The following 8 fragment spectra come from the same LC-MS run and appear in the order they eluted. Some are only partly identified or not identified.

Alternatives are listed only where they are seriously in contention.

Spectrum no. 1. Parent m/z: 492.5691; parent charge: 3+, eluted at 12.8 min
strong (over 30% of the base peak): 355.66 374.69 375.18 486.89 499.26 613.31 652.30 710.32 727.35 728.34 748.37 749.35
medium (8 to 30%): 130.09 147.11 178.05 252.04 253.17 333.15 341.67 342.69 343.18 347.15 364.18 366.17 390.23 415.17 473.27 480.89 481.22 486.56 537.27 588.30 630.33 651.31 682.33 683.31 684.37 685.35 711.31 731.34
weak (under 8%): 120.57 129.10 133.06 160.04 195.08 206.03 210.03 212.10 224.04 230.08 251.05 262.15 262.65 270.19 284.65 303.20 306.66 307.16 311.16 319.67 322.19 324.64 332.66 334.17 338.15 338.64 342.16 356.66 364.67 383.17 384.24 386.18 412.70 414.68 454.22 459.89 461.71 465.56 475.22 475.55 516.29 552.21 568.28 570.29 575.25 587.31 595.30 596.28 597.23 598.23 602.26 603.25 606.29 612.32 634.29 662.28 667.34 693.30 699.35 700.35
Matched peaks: 147.11 is y1; 303.20 is y3; 390.23 is y4; 537.27 is y5; 652.30 is y6; 749.35 is y7; 375.18 is y7²⁺; 270.19 is b2; 384.24 is b3; 499.26 is b4; 613.31 is b5; 307.16 is b5²⁺; 727.35 is b6; 364.18 is b6²⁺; 412.70 is b7²⁺; 129.10 is y1-H2O; 130.09 is y1-NH3; 473.27 is y5-CH4SO; 588.30 is y6-CH4SO; 634.29 is y6-H2O; 685.35 is y7-CH4SO; 731.34 is y7-H2O; 343.18 is y7-CH4SO²⁺; 366.17 is y7-H2O²⁺; 253.17 is b2-NH3; 595.30 is b5-H2O; 596.28 is b5-NH3; 710.32 is b6-NH3; 355.66 is b6-NH3²⁺; 461.71 is b8-NH3²⁺; 699.35 is a6; 486.56 is p-H2O³⁺; 486.89 is p-NH3³⁺; 212.10 is internal NP; 230.08 is internal ND; 386.18 is internal RND; 603.25 is internal PN[Deamidated]M[Oxidation]SGV
Match: IRNDNNPN[Deamidated]M[Oxidation]SGVK (prob. 90%)
Matched intensity: 53%
Bonds covered: 10 of 12
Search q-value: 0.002
Protein match: Chromosome condensation protein dpy-27 (dpy-27, P48996)
Stretches of unproven order: I1-R2, G11-V12

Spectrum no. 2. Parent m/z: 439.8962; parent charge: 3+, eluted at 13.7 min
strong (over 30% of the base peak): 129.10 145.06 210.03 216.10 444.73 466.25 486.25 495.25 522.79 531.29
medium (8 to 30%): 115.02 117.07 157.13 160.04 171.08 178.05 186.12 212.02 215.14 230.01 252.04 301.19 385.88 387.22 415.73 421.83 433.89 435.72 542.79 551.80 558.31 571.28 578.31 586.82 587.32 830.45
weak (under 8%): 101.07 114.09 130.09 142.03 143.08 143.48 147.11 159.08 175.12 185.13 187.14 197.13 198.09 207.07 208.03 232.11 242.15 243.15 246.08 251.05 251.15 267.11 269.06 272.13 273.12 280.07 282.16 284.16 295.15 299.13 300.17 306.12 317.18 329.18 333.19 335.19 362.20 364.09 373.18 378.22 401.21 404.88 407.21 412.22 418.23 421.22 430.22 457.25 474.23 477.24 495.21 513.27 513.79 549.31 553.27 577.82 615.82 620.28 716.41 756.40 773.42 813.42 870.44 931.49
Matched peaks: no assignments
Match: unassigned

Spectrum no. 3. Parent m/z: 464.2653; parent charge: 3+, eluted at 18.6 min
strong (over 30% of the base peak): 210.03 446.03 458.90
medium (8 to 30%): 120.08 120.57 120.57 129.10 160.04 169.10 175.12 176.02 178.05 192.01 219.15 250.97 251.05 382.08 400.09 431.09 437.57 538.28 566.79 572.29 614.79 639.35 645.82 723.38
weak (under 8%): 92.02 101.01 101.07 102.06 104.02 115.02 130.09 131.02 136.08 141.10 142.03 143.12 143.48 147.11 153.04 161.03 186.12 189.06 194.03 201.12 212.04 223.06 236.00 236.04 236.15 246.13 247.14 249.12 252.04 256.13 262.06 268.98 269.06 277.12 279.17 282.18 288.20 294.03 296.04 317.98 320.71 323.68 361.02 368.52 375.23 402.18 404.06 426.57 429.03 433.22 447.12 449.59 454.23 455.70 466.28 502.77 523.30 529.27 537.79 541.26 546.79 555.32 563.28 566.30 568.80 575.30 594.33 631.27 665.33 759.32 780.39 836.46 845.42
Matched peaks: 175.12 is y1; 466.28 is y3; 594.33 is y4; 723.38 is y5; 836.46 is y6; 546.79 is y8²⁺; 639.35 is y9²⁺; 426.57 is y9³⁺; 555.32 is b4; 537.79 is y8-H2O²⁺; 538.28 is y8-NH3²⁺; 282.18 is b2-NH3; 141.10 is b2-H2O²⁺; 101.07 is Imm-Q; 102.06 is Imm-E; 136.08 is Imm-Y
Match: IK[Carbamidomethyl]QQIEQYKR (prob. 40%)

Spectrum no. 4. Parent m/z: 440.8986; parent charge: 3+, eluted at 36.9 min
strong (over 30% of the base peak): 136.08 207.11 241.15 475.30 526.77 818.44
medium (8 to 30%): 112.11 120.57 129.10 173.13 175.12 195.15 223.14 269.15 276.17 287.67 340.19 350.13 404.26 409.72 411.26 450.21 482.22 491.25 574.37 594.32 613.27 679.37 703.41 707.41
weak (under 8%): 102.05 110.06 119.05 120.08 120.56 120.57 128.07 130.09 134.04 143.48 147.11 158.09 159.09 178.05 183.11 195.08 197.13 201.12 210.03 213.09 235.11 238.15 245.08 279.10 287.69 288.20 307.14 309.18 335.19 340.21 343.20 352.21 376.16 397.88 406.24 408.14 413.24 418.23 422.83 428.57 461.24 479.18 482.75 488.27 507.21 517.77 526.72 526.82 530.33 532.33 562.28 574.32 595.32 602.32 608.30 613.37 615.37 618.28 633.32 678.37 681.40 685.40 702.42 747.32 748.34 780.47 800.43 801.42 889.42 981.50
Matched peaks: 175.12 is y1; 276.17 is y2; 404.26 is y3; 475.30 is y4; 238.15 is y4²⁺; 574.37 is y5; 287.69 is y5²⁺; 703.41 is y6; 352.21 is y6²⁺; 818.44 is y7; 409.72 is y7²⁺; 981.50 is y8; 491.25 is y8²⁺; 526.77 is y9²⁺; 269.15 is b2; 340.19 is b3; 618.28 is b5; 747.32 is b6; 158.09 is y1-NH3; 685.40 is y6-H2O; 343.20 is y6-H2O²⁺; 800.43 is y7-H2O; 801.42 is y7-NH3; 517.77 is y9-H2O²⁺; 128.07 is a1; 241.15 is a2; 207.11 is internal AY-CO; 235.11 is internal AY; 245.08 is internal DE; 279.10 is internal YD; 350.13 is internal AYD; 408.14 is internal YDE; 479.18 is internal AYDE; 507.21 is internal YDEV; 102.05 is Imm-E; 136.08 is Imm-Y
Match: [Delta:H(2)C(2)]-EIAYDEVAKTR (prob. 90%)
Matched intensity: 60%
Bonds covered: 9 of 10
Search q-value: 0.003
Protein match: Mitotic chromosome and X-chromosome-associated protein mix-1 (mix-1, Q09591)
Stretches of unproven order: E1-I2

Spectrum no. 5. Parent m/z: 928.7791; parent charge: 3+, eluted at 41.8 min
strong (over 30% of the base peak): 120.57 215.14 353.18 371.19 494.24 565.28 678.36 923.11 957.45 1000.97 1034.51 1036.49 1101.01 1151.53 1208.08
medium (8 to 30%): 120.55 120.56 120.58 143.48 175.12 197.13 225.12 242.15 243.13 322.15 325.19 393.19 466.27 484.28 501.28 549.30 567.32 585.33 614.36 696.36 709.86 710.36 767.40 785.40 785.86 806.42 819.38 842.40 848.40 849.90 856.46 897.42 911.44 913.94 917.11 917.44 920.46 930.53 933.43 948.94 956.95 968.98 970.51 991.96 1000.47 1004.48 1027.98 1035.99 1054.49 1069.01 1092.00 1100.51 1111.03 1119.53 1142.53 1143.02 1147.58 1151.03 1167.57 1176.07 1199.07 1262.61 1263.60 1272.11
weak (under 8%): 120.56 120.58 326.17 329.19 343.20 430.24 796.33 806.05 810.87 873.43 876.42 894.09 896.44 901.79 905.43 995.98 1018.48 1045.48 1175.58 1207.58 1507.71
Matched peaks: 175.12 is y1; 322.15 is y2; 393.19 is y3; 494.24 is y4; 565.28 is y5; 678.36 is y6; 806.42 is y7; 920.46 is y8; 1034.51 is y9; 1147.58 is y10; 1262.61 is y11; 709.86 is y12²⁺; 956.95 is y16²⁺; 1000.47 is y17²⁺; 1035.99 is y18²⁺; 1100.51 is y19²⁺; 1151.03 is y20²⁺; 1207.58 is y21²⁺; 243.13 is b2; 371.19 is b3; 484.28 is b4; 585.33 is b5; 785.40 is b7; 819.38 is b14²⁺; 329.19 is y3-CH4SO; 430.24 is y4-CH4SO; 501.28 is y5-CH4SO; 614.36 is y6-CH4SO; 856.46 is y8-CH4SO; 970.51 is y9-CH4SO; 991.96 is y17-NH3²⁺; 1142.53 is y20-NH3²⁺; 1175.58 is y21-CH4SO²⁺; 1199.07 is y21-NH3²⁺; 225.12 is b2-H2O; 353.18 is b3-H2O; 466.27 is b4-H2O; 567.32 is b5-H2O; 696.36 is b6-H2O; 767.40 is b7-H2O; 1045.48 is b18-NH3²⁺; 215.14 is a2; 343.20 is a3; 923.11 is p-NH3³⁺; 242.15 is internal LQ; 710.36 is y12²⁺ iso1; 957.45 is y16²⁺ iso1; 1000.97 is y17²⁺ iso1; 1176.07 is y21-CH4SO²⁺ iso1
Match: ELQLTEASSQKC[Trioxidation]RDLNNQLATAM[Oxidation]R (prob. 80%)

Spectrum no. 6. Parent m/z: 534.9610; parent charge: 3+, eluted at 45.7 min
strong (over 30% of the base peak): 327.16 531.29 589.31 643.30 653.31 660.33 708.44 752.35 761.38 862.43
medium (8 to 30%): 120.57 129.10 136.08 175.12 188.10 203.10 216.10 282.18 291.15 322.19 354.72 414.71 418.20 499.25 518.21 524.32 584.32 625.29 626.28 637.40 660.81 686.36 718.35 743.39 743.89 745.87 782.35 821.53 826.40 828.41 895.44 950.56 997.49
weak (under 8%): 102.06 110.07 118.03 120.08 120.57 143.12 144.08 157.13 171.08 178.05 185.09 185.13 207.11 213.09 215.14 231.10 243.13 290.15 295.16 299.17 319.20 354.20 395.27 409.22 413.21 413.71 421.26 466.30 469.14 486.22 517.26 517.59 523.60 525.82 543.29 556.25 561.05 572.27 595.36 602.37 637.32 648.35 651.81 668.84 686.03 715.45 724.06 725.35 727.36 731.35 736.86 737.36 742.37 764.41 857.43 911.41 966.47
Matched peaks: 175.12 is y1; 409.22 is y3; 556.25 is y4; 653.31 is y5; 327.16 is y5²⁺; 782.35 is y6; 895.44 is y7; 966.47 is y8; 524.32 is b5; 637.40 is b6; 319.20 is b6²⁺; 708.44 is b7; 354.72 is b7²⁺; 821.53 is b8; 950.56 is b9; 589.31 is y5-CH4SO; 295.16 is y5-CH4SO²⁺; 718.35 is y6-CH4SO; 322.19 is b3-H2O; 282.18 is internal PAL; 395.27 is internal PALI; 466.30 is internal PALIA; 102.06 is Imm-E; 136.08 is Imm-Y
Match: NKPALIALEPM[Oxidation]YAR (prob. 99%)
Matched intensity: 36%
Bonds covered: 8 of 13
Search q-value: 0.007
Protein match: Mitotic chromosome and X-chromosome-associated protein mix-1 (mix-1, Q09591)
Stretches of unproven order: N1-L5, Y12-A13

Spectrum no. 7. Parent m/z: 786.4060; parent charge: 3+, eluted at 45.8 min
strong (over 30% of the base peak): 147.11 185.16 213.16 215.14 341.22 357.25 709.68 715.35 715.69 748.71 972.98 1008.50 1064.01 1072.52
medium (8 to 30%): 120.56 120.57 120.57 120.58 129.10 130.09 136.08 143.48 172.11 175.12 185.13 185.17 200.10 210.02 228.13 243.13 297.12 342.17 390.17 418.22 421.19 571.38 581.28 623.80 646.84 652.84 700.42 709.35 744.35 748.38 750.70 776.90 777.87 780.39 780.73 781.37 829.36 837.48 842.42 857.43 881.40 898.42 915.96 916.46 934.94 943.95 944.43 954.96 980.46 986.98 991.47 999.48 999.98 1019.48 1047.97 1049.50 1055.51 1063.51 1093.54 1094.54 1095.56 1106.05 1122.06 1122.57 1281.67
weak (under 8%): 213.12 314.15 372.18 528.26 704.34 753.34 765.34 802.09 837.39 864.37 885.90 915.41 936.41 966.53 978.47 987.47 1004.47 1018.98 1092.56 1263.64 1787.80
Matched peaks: 147.11 is y1; 357.25 is y3; 571.38 is y5; 700.42 is y6; 837.48 is y7; 966.53 is y8; 1095.56 is y9; 1281.67 is y11; 842.42 is y14²⁺; 915.96 is y15²⁺; 972.98 is y16²⁺; 1008.50 is y17²⁺; 1072.52 is y18²⁺; 715.35 is y18³⁺; 1122.06 is y19²⁺; 748.38 is y19³⁺; 213.16 is b2; 341.22 is b3; 943.95 is b16²⁺; 129.10 is y1-H2O; 130.09 is y1-NH3; 999.98 is y17-NH3²⁺; 1063.51 is y18-H2O²⁺; 1064.01 is y18-NH3²⁺; 934.94 is b16-H2O²⁺; 991.47 is b17-H2O²⁺; 185.16 is a2; 780.39 is p-NH3³⁺; 172.11 is internal QA-CO; 200.10 is internal QA; 215.14 is internal TL; 228.13 is internal VQ; 314.15 is internal QAN; 715.69 is y18³⁺ iso1; 748.71 is y19³⁺ iso1; 780.73 is p-NH3³⁺ iso1; 916.46 is y15²⁺ iso1; 1122.57 is y19²⁺ iso1
Match: IVQANFNC[Carbamidomethyl]KSVEEHETLPLK picked at isotope +1 (prob. 99%)
Matched intensity: 58%
Bonds covered: 15 of 19
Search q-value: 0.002
Protein match: Zinc finger protein sdc-3 (sdc-3, P34706)
Stretches of unproven order: N7-K9, S10-V11, P18-L19

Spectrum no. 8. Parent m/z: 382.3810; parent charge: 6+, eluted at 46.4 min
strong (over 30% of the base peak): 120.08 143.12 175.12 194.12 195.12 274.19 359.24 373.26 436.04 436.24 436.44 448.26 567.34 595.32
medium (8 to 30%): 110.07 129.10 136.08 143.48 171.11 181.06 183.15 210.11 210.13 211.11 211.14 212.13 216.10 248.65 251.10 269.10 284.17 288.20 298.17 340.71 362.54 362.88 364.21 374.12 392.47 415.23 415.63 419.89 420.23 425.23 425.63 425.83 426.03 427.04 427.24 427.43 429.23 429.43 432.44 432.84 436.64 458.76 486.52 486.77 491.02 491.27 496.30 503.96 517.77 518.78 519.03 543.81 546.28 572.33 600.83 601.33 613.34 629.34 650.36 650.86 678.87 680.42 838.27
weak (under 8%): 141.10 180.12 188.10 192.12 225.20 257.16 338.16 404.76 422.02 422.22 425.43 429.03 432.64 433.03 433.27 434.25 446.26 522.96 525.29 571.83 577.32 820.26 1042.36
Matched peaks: 175.12 is y1; 288.20 is y2; 359.24 is y3; 180.12 is y3²⁺; 496.30 is y4; 248.65 is y4²⁺; 567.34 is y5; 284.17 is y5²⁺; 680.42 is y6; 340.71 is y6²⁺; 433.27 is y7²⁺; 571.83 is y9²⁺; 629.34 is y10²⁺; 419.89 is y10³⁺; 678.87 is y11²⁺; 522.96 is y13³⁺; 110.07 is Imm-H; 136.08 is Imm-Y; 420.23 is y10³⁺ iso1
Match: LSQEHKPLVDYNK[Carbamidomethyl]LAHALR (prob. 45%); alternatively [Carbamidomethyl]-LSQEHKPLVDYNKLAHALR (prob. 25%)
The doubt is over which residue is modified.

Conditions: Biological source: Caenorhabditis elegans. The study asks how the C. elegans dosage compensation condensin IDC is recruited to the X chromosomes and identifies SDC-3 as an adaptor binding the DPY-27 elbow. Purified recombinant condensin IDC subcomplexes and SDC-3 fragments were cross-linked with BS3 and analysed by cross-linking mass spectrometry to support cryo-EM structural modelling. Sample conditions: treatment: BS3 cross-linking; dose: 0.5 mM BS3; extract: in-gel trypsin digest of cross-linked bands. The enzyme used for digestion was trypsin. Measured on Orbitrap Ascend.